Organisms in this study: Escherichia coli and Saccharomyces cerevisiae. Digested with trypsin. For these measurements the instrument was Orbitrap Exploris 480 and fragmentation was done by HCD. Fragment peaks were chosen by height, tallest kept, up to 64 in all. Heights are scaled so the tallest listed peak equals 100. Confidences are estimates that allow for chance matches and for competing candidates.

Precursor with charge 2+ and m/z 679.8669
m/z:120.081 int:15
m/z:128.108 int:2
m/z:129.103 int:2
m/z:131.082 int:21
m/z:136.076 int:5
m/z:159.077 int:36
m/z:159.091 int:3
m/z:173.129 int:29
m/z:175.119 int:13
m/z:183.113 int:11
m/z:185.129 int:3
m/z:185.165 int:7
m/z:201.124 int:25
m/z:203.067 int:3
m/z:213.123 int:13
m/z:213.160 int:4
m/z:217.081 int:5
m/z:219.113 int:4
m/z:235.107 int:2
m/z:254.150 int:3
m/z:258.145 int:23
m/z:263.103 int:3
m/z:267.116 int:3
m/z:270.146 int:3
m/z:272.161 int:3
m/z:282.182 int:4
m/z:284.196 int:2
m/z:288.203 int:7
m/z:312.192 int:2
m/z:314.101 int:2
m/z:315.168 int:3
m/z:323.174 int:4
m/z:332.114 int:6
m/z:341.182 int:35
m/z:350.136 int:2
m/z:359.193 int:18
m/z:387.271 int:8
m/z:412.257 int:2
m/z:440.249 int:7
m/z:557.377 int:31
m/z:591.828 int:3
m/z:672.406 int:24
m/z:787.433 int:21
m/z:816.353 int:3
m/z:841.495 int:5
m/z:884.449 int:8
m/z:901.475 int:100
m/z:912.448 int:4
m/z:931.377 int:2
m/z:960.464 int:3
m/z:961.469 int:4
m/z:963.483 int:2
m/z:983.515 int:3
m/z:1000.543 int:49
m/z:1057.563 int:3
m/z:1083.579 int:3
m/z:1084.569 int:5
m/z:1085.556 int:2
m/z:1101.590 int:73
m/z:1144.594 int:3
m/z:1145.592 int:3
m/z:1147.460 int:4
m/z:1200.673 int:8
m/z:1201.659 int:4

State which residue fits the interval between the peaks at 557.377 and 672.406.
A difference of 115.029 is observed; it matches aspartate (D), residue mass 115.027.

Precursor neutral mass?
The neutral mass is 1357.719 Da, from (m/z − 1.00728) × 2.

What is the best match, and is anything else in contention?
- SAVTVNDDGLVLR - 0.99

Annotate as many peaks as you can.
a2+ 131.082
b2+ 159.077
int(VT-CO) 173.129
y1+ 175.119
int(VT-H2O) 183.113
int(LV-CO) 185.165
int(VT) 201.124
int(LV) 213.160
int(AVT-H2O) 254.150
b3+ 258.145
int(AVT) 272.161
y2+ 288.203
int(TVN) 315.168
b4-H2O+ 341.182
b4+ 359.193
y3+ 387.271
b5-H2O+ 440.249
y5+ 557.377
y11-H2O++ 591.828
y6+ 672.406
y7+ 787.433
y8-NH3+ 884.449
y8+ 901.475
y9-NH3+ 983.515
y9+ 1000.543
y10-H2O+ 1083.579
y10-NH3+ 1084.569
y10+ 1101.590